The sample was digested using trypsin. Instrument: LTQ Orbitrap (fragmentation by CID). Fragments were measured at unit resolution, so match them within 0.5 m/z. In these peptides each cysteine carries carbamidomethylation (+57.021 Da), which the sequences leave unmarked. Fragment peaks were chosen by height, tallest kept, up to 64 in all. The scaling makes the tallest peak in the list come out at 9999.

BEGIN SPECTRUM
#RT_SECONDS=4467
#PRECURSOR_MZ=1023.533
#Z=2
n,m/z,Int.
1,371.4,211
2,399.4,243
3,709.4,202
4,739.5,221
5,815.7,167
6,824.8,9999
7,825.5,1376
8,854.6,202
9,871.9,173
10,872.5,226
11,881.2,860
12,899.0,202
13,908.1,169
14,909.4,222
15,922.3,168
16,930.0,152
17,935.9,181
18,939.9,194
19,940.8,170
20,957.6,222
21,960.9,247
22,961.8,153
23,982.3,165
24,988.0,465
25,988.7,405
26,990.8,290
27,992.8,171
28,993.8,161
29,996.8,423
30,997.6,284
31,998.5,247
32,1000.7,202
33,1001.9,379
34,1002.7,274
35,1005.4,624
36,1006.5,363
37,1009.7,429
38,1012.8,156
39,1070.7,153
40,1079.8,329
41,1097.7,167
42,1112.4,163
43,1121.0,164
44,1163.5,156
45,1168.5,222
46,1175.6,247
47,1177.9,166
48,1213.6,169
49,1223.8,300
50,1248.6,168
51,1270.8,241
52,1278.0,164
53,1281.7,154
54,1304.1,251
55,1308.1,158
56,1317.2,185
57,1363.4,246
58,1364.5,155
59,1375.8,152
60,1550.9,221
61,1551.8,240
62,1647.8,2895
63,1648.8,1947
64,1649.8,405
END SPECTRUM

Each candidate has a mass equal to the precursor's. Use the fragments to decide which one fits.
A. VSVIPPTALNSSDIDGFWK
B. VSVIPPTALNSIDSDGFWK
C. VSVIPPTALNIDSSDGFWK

Selected: B, VSVIPPTALNSIDSDGFWK. The b and y ion matches total 9 for A, 12 for B and 10 for C.

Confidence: confident, 99%
Annotation: {"y15²⁺": 824.8, "y15": 1647.8, "y15 M+1": 1648.8, "y16²⁺": 881.2, "b11": 1079.8, "b4": 399.4, "y14 M+1": 1551.8, "y10": 1168.5, "y6": 739.5, "y14": 1550.9, "a4": 371.4, "y7": 854.6}